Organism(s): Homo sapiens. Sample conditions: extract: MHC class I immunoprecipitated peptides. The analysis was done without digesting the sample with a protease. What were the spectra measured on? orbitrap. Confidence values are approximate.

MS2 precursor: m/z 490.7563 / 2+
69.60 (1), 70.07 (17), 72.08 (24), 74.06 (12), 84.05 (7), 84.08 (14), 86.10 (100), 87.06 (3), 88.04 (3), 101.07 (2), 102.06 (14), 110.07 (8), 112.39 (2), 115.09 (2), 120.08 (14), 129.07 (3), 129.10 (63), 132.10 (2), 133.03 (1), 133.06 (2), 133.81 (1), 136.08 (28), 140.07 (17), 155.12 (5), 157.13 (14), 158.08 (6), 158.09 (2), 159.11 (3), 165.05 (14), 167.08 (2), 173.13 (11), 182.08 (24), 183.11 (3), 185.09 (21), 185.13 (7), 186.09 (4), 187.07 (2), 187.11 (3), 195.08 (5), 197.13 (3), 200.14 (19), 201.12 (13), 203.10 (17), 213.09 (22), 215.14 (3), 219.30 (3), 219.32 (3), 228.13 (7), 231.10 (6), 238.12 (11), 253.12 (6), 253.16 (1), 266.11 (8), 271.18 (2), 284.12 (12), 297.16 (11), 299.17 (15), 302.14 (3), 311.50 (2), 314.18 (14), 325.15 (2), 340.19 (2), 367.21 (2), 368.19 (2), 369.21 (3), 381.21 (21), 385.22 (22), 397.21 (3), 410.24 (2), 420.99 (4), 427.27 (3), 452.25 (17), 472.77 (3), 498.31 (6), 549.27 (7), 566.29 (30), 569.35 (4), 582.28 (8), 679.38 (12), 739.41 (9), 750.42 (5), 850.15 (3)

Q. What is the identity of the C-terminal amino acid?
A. Y, that is, tyrosine.

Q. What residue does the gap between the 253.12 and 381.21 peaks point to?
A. The residue mass of lysine (K) is 128.09, which matches the gap of 128.09.

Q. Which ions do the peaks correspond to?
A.
mz,ion
74.06,T immonium
84.05,E-H2O immonium
84.08,K-NH3 immonium
86.10,L/I immonium
87.06,N immonium
102.06,a1
136.08,Y immonium
157.13,internal AL-CO
158.09,internal NA-CO
182.08,y1
185.13,internal AL
186.09,internal NA
200.14,internal AK
203.10,a2
213.09,b2-H2O
228.13,internal LN
231.10,b2
253.12,y2
271.18,internal AKA
284.12,b3-H2O
299.17,internal ALN
302.14,b3
314.18,internal NAK
340.19,y6++
381.21,y3
385.22,internal NAKA
397.21,b4-H2O
427.27,internal LNAK
452.25,y4
549.27,y5-NH3
566.29,y5
582.28,b6-H2O
679.38,y6
750.42,y7

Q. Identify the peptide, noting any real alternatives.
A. ETALNAKAY - 0.99

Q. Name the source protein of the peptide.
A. SWI/SNF-related matrix-associated actin-dependent regulator of chromatin subfamily A member 4 (SMARCA4, P51532), residues 431 to 439.

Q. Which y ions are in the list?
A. y1, y2, y3, y4, y5, y6 and y7.

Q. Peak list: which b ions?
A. b2 and b3.